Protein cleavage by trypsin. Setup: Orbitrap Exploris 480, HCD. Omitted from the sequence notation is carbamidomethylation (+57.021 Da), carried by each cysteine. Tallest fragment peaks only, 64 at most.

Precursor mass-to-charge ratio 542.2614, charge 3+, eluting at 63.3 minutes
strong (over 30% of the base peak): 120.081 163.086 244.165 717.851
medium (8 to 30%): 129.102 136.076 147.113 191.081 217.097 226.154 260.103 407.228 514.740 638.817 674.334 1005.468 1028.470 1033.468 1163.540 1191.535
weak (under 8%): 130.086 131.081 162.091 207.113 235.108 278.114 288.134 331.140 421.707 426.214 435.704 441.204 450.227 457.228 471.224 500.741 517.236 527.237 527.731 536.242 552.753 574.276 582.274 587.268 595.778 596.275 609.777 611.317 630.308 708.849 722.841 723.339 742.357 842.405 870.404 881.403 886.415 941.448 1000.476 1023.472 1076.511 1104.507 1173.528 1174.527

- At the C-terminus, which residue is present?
  Lysine, written K.

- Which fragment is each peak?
  147.113 = y1 +K, 244.165 = y2 +P, 407.228 = y3 +Y, 611.317 = y5 +GF, 742.357 = y6 +M, 886.415 = y8 +GS, 1023.472 = y9 +H, 638.817 = y11²⁺ +PR, 426.214 = y11³⁺, 674.334 = y12²⁺ +A, 717.851 = y13²⁺ +S, 191.081 = b1 +(carb)-F, 278.114 = b2 +S, 536.242 = b10²⁺, 609.777 = b11²⁺ +F, 129.102 = y1-H2O, 130.086 = y1-NH3, 226.154 = y2-H2O, 1005.468 = y9-H2O, 630.308 = y11-NH3²⁺, 708.849 = y13-H2O²⁺, 260.103 = b2-H2O, 331.140 = b3-H2O, 527.237 = b10-H2O²⁺, 527.731 = b10-NH3²⁺, 163.086 = a1, 120.081 = Imm-F, 136.076 = Imm-Y

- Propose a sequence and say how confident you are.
  (carb)-FSAPRHGSMGFYPK
Conf.: fairly confident, 85%
Other possibilities: none of these [doubtful, 15%]